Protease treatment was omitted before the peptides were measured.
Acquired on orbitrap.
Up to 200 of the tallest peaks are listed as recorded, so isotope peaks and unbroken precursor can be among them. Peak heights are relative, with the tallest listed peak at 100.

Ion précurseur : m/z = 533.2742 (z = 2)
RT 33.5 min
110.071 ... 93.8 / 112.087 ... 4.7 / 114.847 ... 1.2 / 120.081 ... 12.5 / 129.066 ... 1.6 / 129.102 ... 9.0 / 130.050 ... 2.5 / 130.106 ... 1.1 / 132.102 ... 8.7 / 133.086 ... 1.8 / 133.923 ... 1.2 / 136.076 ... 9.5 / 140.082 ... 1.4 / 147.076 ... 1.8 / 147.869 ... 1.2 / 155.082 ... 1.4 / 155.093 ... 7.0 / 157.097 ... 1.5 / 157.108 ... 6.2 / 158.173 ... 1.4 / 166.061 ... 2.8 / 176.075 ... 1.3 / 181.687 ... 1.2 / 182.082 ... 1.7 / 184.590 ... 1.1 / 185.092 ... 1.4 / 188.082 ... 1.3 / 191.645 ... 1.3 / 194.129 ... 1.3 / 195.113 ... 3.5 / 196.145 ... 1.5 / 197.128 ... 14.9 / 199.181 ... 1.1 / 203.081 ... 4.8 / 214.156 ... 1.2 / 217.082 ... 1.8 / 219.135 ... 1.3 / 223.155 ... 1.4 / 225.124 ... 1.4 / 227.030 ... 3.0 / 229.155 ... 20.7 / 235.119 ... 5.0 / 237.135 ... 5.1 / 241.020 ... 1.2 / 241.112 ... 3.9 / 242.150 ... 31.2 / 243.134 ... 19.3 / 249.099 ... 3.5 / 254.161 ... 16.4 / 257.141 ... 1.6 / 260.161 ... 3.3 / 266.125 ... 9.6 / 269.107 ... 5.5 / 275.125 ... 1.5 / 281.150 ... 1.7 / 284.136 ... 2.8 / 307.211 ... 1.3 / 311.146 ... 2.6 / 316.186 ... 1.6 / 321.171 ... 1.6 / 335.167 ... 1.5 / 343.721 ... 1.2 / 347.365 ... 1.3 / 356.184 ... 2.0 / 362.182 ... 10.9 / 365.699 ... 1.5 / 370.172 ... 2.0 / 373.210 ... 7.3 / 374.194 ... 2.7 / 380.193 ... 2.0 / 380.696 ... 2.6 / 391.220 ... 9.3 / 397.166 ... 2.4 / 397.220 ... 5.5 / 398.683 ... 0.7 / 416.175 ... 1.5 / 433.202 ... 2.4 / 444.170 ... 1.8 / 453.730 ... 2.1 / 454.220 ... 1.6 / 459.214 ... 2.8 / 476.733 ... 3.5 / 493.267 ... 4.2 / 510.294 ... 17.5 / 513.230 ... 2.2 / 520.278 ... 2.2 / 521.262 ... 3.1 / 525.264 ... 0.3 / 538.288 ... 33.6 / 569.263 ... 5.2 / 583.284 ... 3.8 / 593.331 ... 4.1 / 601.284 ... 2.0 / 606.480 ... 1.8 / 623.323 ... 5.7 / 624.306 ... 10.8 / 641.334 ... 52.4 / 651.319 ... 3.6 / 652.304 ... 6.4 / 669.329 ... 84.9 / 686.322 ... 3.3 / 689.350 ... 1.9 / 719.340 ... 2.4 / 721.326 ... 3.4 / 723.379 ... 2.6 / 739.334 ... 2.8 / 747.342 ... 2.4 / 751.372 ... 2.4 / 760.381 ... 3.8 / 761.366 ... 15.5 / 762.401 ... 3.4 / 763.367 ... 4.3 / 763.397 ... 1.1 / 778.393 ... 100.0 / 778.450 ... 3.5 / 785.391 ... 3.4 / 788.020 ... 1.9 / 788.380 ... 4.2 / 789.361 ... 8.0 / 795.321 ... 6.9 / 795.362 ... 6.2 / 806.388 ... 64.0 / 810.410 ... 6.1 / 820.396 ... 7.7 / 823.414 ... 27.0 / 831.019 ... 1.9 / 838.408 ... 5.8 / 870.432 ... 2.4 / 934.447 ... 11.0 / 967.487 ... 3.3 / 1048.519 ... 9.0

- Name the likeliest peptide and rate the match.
  RPHFMHQL
Certainty: 0.99

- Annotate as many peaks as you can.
  m/z 778.393: a6
m/z 110.071: immonium H
m/z 669.329: b5
m/z 806.388: b6
m/z 641.334: a5
m/z 538.288: b4
m/z 242.150: y2-18
m/z 243.134: y2-17
m/z 510.294: a4
m/z 254.161: b2
m/z 120.081: immonium F
m/z 934.447: b7
m/z 266.125: int HQ
m/z 391.220: b3
m/z 132.102: y1
m/z 789.361: b6-17
m/z 373.210: b3-18
m/z 652.304: b5-17
m/z 795.362: y6-17
m/z 269.107: int MH
m/z 397.220: y3
m/z 237.135: b2-17
m/z 235.119: int PH
m/z 112.087: immonium R-17
m/z 788.380: b6-18
m/z 241.112: int MH-28
m/z 651.319: b5-18
m/z 260.161: y2
m/z 521.262: b4-17
m/z 459.214: b7-17^2
m/z 374.194: b3-17
m/z 397.166: int MHQ
m/z 520.278: b4-18
m/z 513.230: int PHFM
m/z 380.193: y3-17
m/z 416.175: int HFM
m/z 335.167: b5^2

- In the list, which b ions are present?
  b2, b3, b4, b5, b6 and b7.

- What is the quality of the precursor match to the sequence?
  The error is 0.0 ppm relative to the theoretical m/z of 533.2742.